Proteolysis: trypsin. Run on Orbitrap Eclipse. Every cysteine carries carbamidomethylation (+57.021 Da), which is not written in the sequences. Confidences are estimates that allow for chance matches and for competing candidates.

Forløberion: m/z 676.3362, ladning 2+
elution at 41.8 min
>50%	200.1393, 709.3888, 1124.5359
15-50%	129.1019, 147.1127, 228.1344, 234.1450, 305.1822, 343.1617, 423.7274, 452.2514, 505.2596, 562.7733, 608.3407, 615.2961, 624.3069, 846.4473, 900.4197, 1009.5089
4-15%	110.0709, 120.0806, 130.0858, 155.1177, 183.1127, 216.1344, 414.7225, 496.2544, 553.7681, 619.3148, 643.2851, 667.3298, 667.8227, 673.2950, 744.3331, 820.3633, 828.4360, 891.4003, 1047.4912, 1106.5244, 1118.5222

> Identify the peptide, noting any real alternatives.
NIDYHTGVFASK
Assignment confidence: secure, 99%

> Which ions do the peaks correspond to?
a2+	200.1393
y10+	1124.5359
y7+	709.3888
y8+	846.4473
y2+	234.1450
b2+	228.1344
b3+	343.1617
y6+	608.3407
y9+	1009.5089
y10++	562.7733
y4+	452.2514
y1-H2O+	129.1019
b8+	900.4197
y1+	147.1127
y3+	305.1822
y9++	505.2596
y8++	423.7274
parent-H2O++	667.3298
b9+	1047.4912
y8-H2O+	828.4360
y1-NH3+	130.0858
y9-H2O++	496.2544
imm. H	110.0709
y10-H2O+	1106.5244
parent-NH3++	667.8227
y8-H2O++	414.7225
b5+	643.2851
y11++	619.3148
b10+	1118.5222
b6+	744.3331
y10-H2O++	553.7681
imm. F	120.0806
y2-H2O+	216.1344

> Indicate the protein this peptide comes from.
dihydrolipoyl dehydrogenase (KIW84_014401, A0A9D5BN91, Pisum sativum), residues 312 to 323; the same sequence is also encoded elsewhere (other genes: 1).

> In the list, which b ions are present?
b2, b3, b5, b6, b8, b9 and b10.

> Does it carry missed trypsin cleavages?
No.

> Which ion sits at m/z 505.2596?
At m/z 505.2596: y9++, corresponding to the last 9 residues (YHTGVFASK), charge 2+.